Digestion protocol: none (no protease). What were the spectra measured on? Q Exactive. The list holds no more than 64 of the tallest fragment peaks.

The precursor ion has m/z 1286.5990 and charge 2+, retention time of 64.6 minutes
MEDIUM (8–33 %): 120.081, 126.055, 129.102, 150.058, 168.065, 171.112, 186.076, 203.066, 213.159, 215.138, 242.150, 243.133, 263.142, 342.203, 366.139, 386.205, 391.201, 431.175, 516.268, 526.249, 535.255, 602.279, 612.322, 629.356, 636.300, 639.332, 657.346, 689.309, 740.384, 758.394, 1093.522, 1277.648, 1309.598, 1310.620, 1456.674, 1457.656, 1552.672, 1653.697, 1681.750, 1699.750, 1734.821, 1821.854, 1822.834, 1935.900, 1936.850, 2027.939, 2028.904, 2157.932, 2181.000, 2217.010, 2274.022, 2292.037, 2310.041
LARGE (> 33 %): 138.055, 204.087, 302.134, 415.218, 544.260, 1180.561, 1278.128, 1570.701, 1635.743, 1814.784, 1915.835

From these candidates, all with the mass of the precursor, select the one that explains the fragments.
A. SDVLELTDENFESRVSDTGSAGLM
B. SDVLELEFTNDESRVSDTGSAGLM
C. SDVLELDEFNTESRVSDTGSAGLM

A
The b and y ion matches total 26 for A, 21 for B and 21 for C.

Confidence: 90%
Fragment matches: {"y1": 150.058, "y2": 263.142, "y4": 391.201, "y6": 535.255, "y7": 636.300, "y11": 1093.522, "y12": 1180.561, "y13": 1309.598, "y14": 1456.674, "y15": 1570.701, "y16": 1699.750, "y17": 1814.784, "y18": 1915.835, "y19": 2028.904, "y20": 2157.932, "b2": 203.066, "b3": 302.134, "b4": 415.218, "b5": 544.260, "b6": 657.346, "b7": 758.394, "b14": 1635.743, "b15": 1734.821, "b16": 1821.854, "b17": 1936.850, "b22": 2310.041, "y16-H2O": 1681.750, "b5-H2O": 526.249, "b6-H2O": 639.332, "b7-H2O": 740.384, "b22-H2O": 2292.037, "a5": 516.268, "int. GL": 171.112, "int. VL": 213.159, "int. LT": 215.138, "int. AGL": 242.150, "int. LE": 243.133, "int. VLE": 342.203, "imm F": 120.081}